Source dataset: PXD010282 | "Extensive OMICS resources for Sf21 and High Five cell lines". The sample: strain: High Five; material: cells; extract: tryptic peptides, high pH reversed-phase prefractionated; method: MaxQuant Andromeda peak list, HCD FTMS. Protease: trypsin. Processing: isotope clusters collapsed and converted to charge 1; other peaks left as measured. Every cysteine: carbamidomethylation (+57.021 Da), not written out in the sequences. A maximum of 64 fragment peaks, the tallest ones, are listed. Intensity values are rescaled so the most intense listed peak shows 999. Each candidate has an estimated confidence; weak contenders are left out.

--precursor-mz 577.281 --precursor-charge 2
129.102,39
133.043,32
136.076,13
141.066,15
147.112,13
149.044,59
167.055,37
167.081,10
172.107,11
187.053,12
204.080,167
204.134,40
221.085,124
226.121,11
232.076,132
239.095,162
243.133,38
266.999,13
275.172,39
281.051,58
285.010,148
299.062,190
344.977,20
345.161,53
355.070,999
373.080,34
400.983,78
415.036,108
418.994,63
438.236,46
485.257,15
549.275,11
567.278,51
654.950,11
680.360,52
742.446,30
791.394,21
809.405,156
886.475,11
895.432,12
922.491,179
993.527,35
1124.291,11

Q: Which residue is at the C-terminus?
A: Lysine (K)

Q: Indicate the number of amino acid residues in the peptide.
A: A total of 10 residues.

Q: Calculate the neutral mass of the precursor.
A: It comes to 1152.547 Da, via (m/z − 1.00728) × 2.

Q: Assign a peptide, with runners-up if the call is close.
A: CAIELEYAGK
Chance of being right: 99%

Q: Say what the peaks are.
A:
y(1) 147.11
y(2) 204.13
y(3) 275.17
y(4) 438.24
y(5) 567.28
y(6) 680.36
y(7) 809.41
y(8) 922.49
y(9) 993.53
b(2) 232.08
b(3) 345.16
y(1)-H2O 129.10
y(7)-H2O 791.39
a(1) 133.04
a(2) 204.08
imm. Y 136.08

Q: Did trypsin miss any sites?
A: None present.

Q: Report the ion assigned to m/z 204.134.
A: That peak, m/z 204.134, is y(2): the last 2 residues (GK), charge 1+.

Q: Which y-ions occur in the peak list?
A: y1, y2, y3, y4, y5, y6, y7, y8 and y9.

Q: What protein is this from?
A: Formin-binding protein 1-like isoform X1 (LOC118262538, A0A9R0DU01, Spodoptera frugiperda), residues 36 to 45; the same sequence is also encoded elsewhere (other genes: 1).